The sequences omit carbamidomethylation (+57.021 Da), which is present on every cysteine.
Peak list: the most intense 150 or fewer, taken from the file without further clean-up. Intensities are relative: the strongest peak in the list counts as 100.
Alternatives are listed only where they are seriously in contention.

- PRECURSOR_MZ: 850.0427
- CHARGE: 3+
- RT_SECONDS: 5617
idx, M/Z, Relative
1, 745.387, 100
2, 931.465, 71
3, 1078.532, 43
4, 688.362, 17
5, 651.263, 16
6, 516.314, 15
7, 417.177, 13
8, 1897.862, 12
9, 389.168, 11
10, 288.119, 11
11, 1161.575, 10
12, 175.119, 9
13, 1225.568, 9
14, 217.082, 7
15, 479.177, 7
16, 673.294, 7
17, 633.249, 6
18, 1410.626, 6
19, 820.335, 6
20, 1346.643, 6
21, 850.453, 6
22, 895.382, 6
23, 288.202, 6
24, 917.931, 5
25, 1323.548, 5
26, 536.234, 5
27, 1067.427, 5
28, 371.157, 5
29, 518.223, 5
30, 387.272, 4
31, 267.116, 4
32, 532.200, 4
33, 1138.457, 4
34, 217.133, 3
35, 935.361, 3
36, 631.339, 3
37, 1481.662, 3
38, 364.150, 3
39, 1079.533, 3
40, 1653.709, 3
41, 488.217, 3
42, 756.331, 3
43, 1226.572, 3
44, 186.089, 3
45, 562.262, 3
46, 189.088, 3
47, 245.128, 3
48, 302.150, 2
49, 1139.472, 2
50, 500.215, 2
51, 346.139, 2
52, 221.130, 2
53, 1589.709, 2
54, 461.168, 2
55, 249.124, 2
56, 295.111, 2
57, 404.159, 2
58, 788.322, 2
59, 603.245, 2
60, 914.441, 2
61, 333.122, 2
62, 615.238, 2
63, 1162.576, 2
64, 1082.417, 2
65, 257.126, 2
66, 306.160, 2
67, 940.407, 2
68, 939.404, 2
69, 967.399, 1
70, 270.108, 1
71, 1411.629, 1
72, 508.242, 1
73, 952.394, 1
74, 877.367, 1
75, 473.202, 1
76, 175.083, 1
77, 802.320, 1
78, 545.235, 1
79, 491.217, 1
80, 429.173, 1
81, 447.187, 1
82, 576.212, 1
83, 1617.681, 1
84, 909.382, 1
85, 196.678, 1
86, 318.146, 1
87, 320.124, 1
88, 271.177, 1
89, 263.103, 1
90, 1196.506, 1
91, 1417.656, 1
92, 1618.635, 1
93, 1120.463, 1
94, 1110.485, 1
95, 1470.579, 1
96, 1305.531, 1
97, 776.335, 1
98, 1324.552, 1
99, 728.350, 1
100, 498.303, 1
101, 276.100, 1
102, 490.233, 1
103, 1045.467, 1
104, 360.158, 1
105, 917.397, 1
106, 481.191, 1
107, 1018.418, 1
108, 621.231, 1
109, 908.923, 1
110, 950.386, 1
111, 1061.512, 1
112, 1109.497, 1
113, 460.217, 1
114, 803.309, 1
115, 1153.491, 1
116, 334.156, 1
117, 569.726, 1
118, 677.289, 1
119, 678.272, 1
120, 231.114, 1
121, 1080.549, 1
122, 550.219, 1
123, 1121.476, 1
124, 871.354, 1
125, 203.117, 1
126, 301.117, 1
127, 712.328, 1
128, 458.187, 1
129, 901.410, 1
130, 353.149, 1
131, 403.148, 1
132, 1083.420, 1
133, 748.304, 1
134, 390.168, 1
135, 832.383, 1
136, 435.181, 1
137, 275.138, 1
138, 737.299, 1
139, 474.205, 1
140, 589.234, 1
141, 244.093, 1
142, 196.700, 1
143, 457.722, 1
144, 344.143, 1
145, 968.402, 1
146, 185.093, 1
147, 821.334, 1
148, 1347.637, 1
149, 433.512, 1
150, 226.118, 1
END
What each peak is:
y1 175.12
y2 288.20
y3 387.27
y4 516.31
y5 631.34
y6 688.36
y7 745.39
y8 931.47
y9 1078.53
y10 1225.57
y17 1897.86
b3 288.12
b4 389.17
b5 536.23
b6 651.26
b7 748.30
b8 895.38
b9 952.39
b10 1067.43
b11 1138.46
b13 1323.55
b14 1470.58
y2-NH3 271.18
y4-H2O 498.30
y7-NH3 728.35
y8-NH3 914.44
y8-NH3++ 457.72
y9-NH3 1061.51
y10-CH4SO 1161.58
y12-CH4SO 1346.64
b3-H2O 270.11
b4-H2O 371.16
b5-H2O 518.22
b6-H2O 633.25
b8-H2O 877.37
b11-H2O 1120.46
b13-H2O 1305.53
a5 508.24
internal GQ 186.09
internal DT-CO 189.09
internal DT 217.08
internal PF-CO 217.13
internal TF-CO 221.13
internal TF-H2O 231.11
internal GDA 244.09
internal PF 245.13
internal TF 249.12
internal AGQ 257.13
internal FD 263.10
internal M[Oxidation]F-CO 267.12
internal QM[Oxidation] 276.10
internal M[Oxidation]F 295.11
internal GDAG 301.12
internal PFG 302.15
internal FW-CO 306.16
internal FGD 320.12
internal GQM[Oxidation] 333.12
internal FW 334.16
internal DEV 344.14
internal DTF-H2O 346.14
internal FDP 360.16
internal DTF 364.15
internal AGQM[Oxidation] 404.16
internal DPFG 417.18
internal DTFD 479.18
internal M[Oxidation]FW 481.19
internal PFGDA 488.22
internal PFGDAG 545.24
b4 isotope 390.17
y9 isotope 1079.53
b11-H2O isotope 1121.48
y10-CH4SO isotope 1162.58
y10 isotope 1226.57
b13 isotope 1324.55
y12-CH4SO isotope 1347.64
Assignment: TADTFDPFGDAGQM[Oxidation]FWGGDEVLR [98%]
PTMs: oxidation on M14 | Bonds covered: 19 of 22 | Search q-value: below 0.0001 | From protein: GTPase-activating protein GYP7 (SMACR_02536, A0A8S8ZRJ4) | Residues: 226-248 | Neutral mass: 2547.106 Da

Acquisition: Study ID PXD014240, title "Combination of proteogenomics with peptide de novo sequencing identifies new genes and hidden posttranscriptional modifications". Material from Sordaria macrospora was analysed. Digestion was done with trypsin.